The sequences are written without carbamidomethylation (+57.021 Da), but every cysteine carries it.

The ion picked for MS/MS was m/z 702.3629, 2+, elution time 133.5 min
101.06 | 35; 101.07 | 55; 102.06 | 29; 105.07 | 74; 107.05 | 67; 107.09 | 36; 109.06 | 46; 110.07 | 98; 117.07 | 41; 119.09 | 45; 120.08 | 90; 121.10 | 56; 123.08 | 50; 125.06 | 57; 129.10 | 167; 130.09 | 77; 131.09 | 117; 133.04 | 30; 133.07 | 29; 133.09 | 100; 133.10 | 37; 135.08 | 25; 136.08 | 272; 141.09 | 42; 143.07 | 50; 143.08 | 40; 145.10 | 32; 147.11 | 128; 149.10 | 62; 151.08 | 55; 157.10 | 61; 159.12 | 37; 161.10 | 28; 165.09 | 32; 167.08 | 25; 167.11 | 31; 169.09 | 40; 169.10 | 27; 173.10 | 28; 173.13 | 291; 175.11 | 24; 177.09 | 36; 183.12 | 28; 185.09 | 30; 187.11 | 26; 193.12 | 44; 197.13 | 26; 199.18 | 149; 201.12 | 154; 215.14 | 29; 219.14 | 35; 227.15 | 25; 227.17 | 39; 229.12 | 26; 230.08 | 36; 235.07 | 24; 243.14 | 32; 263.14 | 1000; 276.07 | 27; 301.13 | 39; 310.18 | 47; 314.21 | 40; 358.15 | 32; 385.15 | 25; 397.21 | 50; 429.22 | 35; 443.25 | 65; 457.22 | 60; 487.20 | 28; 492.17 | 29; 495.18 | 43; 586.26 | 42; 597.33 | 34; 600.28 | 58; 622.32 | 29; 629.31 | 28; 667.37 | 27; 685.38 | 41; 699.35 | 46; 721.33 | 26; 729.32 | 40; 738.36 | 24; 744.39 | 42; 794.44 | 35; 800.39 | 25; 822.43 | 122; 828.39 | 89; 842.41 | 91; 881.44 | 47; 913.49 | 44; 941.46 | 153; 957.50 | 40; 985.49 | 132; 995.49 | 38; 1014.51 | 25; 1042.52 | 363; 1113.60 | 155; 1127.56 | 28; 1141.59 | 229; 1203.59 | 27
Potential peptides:
#1 SIIELEHYGVPF 99%
Mods: none; Elemental formula: C67H98N14O19; Precursor error: -1.4 ppm; Share of listed intensity explained: 51%; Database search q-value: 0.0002; Source protein: Succinate dehydrogenase [ubiquinone] flavoprotein subunit, mitochondrial (SDH1, Q00711); Protein positions: 140-151; Protein's organism: Saccharomyces cerevisiae; Precursor neutral mass: 1402.711 Da; Peptide ends: one end was not made by the enzyme
Labelled peaks: 102.06: Imm-E; 110.07: Imm-H; 120.08: Imm-F; 136.08: Imm-Y; 173.13: a2; 183.12: b2-H2O; 197.13: int VP; 199.18: int II-CO; 201.12: b2; 215.14: int IE-CO; 227.17: int II; 243.14: int IE; 263.14: y2; 301.13: int HY; 314.21: b3; 358.15: int HYG; 443.25: b4; 457.22: int HYGV; 667.37: b6-H2O; 685.38: b6; 794.44: a7; 822.43: b7; 985.49: b8; 1042.52: b9; 1113.60: a10; 1141.59: b10; 1203.59: y10

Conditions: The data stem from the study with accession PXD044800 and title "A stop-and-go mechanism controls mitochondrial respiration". The origin of the sample is Saccharomyces cerevisiae. Sample details: material: mitochondria. Digestion: trypsin. Instrument: Orbitrap Exploris 480.